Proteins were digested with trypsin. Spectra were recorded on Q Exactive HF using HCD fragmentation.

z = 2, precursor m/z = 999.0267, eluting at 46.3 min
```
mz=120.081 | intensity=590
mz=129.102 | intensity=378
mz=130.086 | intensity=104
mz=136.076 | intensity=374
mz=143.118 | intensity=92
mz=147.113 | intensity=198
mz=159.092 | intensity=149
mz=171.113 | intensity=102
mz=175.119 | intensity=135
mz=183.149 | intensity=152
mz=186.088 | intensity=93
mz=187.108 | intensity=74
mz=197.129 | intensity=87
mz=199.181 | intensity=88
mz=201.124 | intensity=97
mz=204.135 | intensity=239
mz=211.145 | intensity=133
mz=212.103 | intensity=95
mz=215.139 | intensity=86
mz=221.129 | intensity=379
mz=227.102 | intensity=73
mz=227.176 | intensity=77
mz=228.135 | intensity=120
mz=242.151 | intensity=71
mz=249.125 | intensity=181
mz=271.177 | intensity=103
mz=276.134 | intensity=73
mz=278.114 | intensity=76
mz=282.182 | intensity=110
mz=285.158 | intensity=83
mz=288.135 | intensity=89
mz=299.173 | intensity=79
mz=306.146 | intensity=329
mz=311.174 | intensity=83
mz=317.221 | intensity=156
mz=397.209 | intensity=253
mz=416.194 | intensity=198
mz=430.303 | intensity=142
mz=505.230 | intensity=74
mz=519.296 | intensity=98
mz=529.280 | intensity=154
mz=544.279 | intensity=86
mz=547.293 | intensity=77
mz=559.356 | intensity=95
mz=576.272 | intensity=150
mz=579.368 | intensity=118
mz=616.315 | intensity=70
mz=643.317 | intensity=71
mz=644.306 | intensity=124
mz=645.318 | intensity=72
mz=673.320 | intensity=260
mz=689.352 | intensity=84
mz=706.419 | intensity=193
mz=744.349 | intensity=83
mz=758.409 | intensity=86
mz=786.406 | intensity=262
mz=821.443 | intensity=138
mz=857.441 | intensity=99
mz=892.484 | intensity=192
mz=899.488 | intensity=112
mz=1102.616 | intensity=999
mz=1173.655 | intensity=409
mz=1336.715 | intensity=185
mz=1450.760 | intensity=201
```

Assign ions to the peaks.
| m/z | ion |
|---|---|
| 147.11 | y(1) |
| 204.14 | y(2) |
| 317.22 | y(3) |
| 430.30 | y(4) |
| 706.42 | y(6) |
| 821.44 | y(7) |
| 892.48 | y(8) |
| 1102.62 | y(10) |
| 1173.66 | y(11) |
| 1336.72 | y(12) |
| 1450.76 | y(13) |
| 249.13 | b(2) |
| 306.15 | b(3) |
| 547.29 | b(6) |
| 129.10 | y(1)-H2O |
| 130.09 | y(1)-NH3 |
| 187.11 | y(2)-NH3 |
| 288.14 | b(3)-H2O |
| 416.19 | b(5)-H2O |
| 529.28 | b(6)-H2O |
| 643.32 | b(7)-H2O |
| 644.31 | b(7)-NH3 |
| 221.13 | a(2) |
| 519.30 | a(6) |
| 143.12 | int(GL-CO) |
| 171.11 | int(GL) |
| 183.15 | int(PI-CO) |
| 186.09 | int(GAG) |
| 199.18 | int(LL-CO) |
| 211.15 | int(PI) |
| 227.18 | int(LL) |
| 228.14 | int(LN) |
| 242.15 | int(AGL) |
| 276.13 | int(FGA) |
| 278.11 | int(NY) |
| 282.18 | int(API) |
| 285.16 | int(GLN) |
| 299.17 | int(GAGL) |
| 397.21 | int(PIAD) |
| 505.23 | int(DFEL) |
| 544.28 | int(PIADF) |
| 673.32 | int(PIADFE) |
| 120.08 | imm. F |
| 136.08 | imm. Y |

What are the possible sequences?
TFGAGLNYAPIADFELLGK
Estimated probability: 99%

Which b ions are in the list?
b2, b3 and b6.

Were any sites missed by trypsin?
No.

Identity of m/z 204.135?
The peak at m/z 204.135 comes from y(2), that is, the last 2 residues (GK), charge 1+.